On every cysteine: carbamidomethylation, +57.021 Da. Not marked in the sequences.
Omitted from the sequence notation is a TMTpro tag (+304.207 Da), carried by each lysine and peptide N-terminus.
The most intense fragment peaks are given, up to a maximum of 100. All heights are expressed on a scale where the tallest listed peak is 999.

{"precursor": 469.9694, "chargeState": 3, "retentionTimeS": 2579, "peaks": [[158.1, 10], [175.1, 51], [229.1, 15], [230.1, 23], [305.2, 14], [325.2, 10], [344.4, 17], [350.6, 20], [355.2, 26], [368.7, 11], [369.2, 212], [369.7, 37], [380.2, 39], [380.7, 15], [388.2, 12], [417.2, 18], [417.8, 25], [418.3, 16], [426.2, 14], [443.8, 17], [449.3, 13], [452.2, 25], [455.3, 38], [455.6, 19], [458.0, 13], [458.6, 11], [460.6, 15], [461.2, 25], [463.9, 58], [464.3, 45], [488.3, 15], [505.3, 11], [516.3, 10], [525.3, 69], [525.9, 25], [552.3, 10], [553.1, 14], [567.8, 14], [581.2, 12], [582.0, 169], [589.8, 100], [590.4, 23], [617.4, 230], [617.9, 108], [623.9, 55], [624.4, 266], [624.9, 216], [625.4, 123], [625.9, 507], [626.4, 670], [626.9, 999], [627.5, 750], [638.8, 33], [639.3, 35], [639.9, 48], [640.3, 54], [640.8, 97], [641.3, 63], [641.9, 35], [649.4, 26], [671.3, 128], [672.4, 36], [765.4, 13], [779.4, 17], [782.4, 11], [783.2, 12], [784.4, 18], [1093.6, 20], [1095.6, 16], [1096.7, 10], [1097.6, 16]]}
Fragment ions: y1 +R = 175.1; y6 = 671.3; b1^2 +K = 369.2; b2^2 +P = 417.8; b4^2 +NT = 525.3; b5^2 +L = 582.0; b6^2 +A = 617.4; y6+i = 672.4
Shortlist:
#1 KPNTLAR (probable)
Modifications: only the fixed ones
Mass error: +0.6 ppm
Intensity explained: 15%
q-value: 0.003
Observed mass: 1406.886 Da
Order taken from the database: N3-T4

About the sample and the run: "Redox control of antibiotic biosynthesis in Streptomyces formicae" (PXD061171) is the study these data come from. The sample was obtained from Streptomyces formicae. Sample details: material: whole-cell biomass; medium: SFM agar; time: 5 days growth. The proteins underwent trypsin digestion. Instrument: Orbitrap Eclipse; fragmentation: CID. Fragment tolerance: 0.5 m/z.